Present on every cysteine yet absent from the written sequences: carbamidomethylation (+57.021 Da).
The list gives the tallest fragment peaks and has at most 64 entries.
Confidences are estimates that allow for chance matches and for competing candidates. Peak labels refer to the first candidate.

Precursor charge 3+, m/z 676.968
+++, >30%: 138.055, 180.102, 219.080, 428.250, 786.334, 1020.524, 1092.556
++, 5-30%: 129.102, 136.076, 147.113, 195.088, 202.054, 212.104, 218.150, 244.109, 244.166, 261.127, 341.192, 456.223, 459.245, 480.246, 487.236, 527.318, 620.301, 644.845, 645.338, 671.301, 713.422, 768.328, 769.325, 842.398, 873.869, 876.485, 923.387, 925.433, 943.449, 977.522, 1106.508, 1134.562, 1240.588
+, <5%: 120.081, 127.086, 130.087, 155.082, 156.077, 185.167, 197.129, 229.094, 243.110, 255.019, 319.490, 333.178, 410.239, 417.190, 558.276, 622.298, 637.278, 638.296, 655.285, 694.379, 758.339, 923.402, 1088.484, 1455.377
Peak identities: b(7) 786.33; y(9) 943.45; b(8) 923.39; y(10) 1106.51; y(8) 842.40; y(1) 147.11; y(1)-H2O 129.10; y(9)-H2O 925.43; y(4) 456.22; imm Y 136.08; prec-NH3+++ 671.30; y(3) 341.19; b(7)-H2O 768.33; b(2) 195.09; y(11)++ 622.30; y(10)-H2O 1088.48; b(6)-H2O 637.28; y(1)-NH3 130.09; b(6) 655.29
ID: HGDMLTMHYTGTLDDGHK
Estimated confidence: high
Competing matches: none close
Modified residues: none; Elemental formula: C85H129N25O29S2; Calculated mass: 2027.8829 Da; Explained intensity: 27%; Cleavages seen: 9 of 17; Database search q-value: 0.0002; Protein: peptidylprolyl isomerase (LOC118277063, A0A9R0DFR9); Residues: 42-59; Taxon: Spodoptera frugiperda

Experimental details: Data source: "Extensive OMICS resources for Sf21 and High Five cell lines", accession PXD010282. Organisms in this study: Spodoptera frugiperda and Trichoplusia ni. Sample details: strain: High Five; material: cells; extract: tryptic peptides, high pH reversed-phase prefractionated; method: MaxQuant Andromeda peak list, HCD FTMS. Enzymatic digestion was performed using trypsin. Where isotope peaks gave a fragment's charge, it was converted to its singly charged m/z.